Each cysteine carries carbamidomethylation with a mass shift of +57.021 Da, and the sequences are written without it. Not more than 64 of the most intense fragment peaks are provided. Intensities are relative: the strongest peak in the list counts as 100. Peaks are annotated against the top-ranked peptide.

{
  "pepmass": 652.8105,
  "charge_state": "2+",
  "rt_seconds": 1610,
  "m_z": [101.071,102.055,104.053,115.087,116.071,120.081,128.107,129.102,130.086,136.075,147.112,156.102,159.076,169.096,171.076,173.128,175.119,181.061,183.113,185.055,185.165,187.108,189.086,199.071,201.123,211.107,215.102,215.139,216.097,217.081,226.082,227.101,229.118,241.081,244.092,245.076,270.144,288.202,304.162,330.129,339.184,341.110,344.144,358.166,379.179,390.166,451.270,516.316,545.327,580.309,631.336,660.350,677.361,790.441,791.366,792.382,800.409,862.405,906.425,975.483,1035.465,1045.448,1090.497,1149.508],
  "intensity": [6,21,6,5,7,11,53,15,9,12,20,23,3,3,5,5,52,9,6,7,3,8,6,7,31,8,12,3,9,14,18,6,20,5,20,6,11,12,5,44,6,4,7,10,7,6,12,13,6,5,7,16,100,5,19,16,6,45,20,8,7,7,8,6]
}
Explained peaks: y1 (175.12); y2 (288.20); y3 (451.27); y4 (580.31); y5 (677.36); y5^2 (339.18); y6 (792.38); y7 (906.43); y8 (1035.47); y9 (1149.51); b1 (156.10); b2 (270.14); a1 (128.11); int(PEY) (390.17); immonium E (102.06); immonium Y (136.08)
Possible identities: {"(+42.01)-INENDPEYIR": 0.99}
Matched intensity: 41%; Protein: Gamma-adducin (ADD3, Q9UEY8); Protein positions: 28-37; Precursor neutral mass: 1303.606 Da; Order taken from the database: none

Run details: This one is from Homo sapiens. Brain homogenized in SDS buffer, ultracentrifuged; pellet solubilized in formic acid; reduced, alkylated, trypsin digested; ERLIC (amine column) fractionation into ~26 fractions; nano C18 LC on Q Exactive, data-dependent HCD top10. Conditions of this sample: run type: fraction series; material: post-mortem brain tissue; clinical group: dementia; fraction: ERLIC fraction 14. Cleaved with trypsin. For these spectra the fragmentation method was HCD.